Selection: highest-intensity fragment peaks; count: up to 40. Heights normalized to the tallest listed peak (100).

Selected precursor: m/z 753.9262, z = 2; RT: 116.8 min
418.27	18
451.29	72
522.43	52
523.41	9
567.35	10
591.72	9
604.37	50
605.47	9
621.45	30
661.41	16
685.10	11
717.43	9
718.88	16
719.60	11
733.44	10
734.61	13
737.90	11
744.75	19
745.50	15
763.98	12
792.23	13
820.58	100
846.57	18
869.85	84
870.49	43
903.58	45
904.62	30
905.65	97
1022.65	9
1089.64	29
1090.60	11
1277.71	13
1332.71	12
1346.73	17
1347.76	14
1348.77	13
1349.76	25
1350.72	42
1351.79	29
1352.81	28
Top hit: [TMTpro]-LADIEQSTGIR [high, 99%]
Molecular formula: C58[13C]7H112N16[15N]2O22
Precursor error: +0.3 ppm
Intensity explained: 23%
Protein's organism: Homo sapiens
Measured neutral mass: 1505.838 Da
Residues whose order the peaks leave open: A2-D3, Q6-I10
Annotated peaks: [(661.41, "y6+"), (903.58, "y8+ +IE"), (1089.64, "y10+ +AD"), (418.27, "b1+ +[TMTpro]-L"), (604.37, "b3+ +AD"), (717.43, "b4+ +I"), (846.57, "b5+ +E"), (1332.71, "b10+"), (605.47, "b3+ 13C"), (904.62, "y8+ 13C"), (1090.60, "y10+ 13C")]

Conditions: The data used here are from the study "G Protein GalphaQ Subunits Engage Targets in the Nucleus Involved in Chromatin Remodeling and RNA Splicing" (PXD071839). Organism of origin: Homo sapiens. Conditions of this sample: strain: HEK293A; material: cells; extract: streptavidin pulldown of biotinylated proteins; multiplexed conditions: Galphaq(Q209L)-TurboID, Galphaq(wild type)-TurboID, TurboID-CaaX control. Peptides were produced with trypsin as the protease. Measured on Orbitrap Fusion (CID). Expect fragment mass errors of up to 0.5 m/z.